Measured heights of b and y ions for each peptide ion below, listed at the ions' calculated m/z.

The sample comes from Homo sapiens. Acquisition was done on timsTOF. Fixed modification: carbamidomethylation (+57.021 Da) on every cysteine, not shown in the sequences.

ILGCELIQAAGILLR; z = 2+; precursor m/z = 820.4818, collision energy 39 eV
288.2030	61	y2
401.2871	57	y3
444.2275	100	b4
514.3712	31	y4
571.3926	49	y5
573.2701	56	b5
642.4297	52	y6
686.3542	97	b6
713.4669	74	y7
799.4382	31	b7
841.5254	88	y8
927.4968	71	b8
954.6095	30	y9
998.5339	31	b9
1067.6935	34	y10
1069.5710	99	b10
1126.5925	29	b11
1196.7361	60	y11
1413.7882	80	y13
1465.8447	29	b14

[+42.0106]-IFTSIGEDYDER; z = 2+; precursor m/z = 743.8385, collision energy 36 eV
303.1703	28	b2
304.1616	44	y2
404.2180	100	b3
419.1885	23	y3
491.2500	17	b4
582.2518	25	y4
604.3341	15	b5
661.3555	20	b6
697.2787	29	y5
790.3981	12	b7
826.3214	31	y6
883.3428	84	y7
996.4269	42	y8
1083.4589	33	y9
1184.5066	41	y10
1331.5750	22	y11

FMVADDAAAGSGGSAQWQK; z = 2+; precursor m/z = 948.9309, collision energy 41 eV
279.1162	100	b2
378.1846	80	b3
461.2507	62	y3
564.2487	35	b5
660.3464	54	y5
679.2756	42	b6
747.3784	52	y6
750.3127	29	b7
804.3999	49	y7
821.3498	75	b8
861.4213	72	y8
892.3869	41	b9
948.4534	73	y9
949.4084	55	b10
1005.4749	79	y10
1036.4404	20	b11
1076.5120	55	y11
1147.5491	22	y12
1150.4834	32	b13
1237.5154	39	b14
1333.6132	38	y14

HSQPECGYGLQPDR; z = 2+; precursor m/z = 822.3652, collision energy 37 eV
353.1568	100	b3
387.1987	49	y3
515.2573	77	y4
685.3628	80	y6
905.4476	68	y8
1291.5736	59	y11
1419.6322	36	y12
1506.6642	67	y13

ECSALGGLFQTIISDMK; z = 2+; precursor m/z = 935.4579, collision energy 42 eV
377.1125	42	b3
393.1802	16	y3
448.1497	28	b4
480.2122	69	y4
561.2337	44	b5
618.2552	45	b6
675.2767	46	b7
706.3804	45	y6
788.3607	23	b8
807.4280	52	y7
935.4291	100	b9
935.4866	57	y8
1063.4877	31	b10
1082.5551	22	y9
1195.6392	37	y10
1252.6606	19	y11
1309.6820	42	y12
1422.7661	45	y13

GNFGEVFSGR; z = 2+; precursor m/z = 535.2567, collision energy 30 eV
232.1404	45	y2
319.1401	43	b3
319.1725	30	y3
376.1616	27	b4
466.2408	92	y4
505.2041	32	b5
565.3093	100	y5
604.2725	38	b6
694.3519	94	y6
751.3409	52	b7
751.3734	99	y7
838.3730	19	b8
898.4418	71	y8

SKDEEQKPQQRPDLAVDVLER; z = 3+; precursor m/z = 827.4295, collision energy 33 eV
717.3050	100	b6
801.4465	57	y7
818.4443	51	y14++
845.4000	52	b7
882.4918	97	y15++
914.5306	63	y8
946.5211	84	y16++
1011.0424	72	y17++
1029.5575	63	y9

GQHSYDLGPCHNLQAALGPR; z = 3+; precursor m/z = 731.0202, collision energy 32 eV
410.1783	36	b4
538.8016	74	y10++
667.3433	36	y12++
683.7833	39	b12++
688.2686	64	b6
712.4100	35	y7
752.3961	100	y14++
804.3546	44	b14++
825.4941	50	y8
858.3741	63	b8
891.4412	84	y16++
934.9572	65	y17++
1003.4867	52	y18++

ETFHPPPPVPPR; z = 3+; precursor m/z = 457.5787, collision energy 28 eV
369.2245	100	y3
468.2929	53	y4
550.2822	26	b10++
565.3456	50	y5
612.2776	53	b5
662.3984	83	y6
709.3304	64	b6
759.4512	23	y7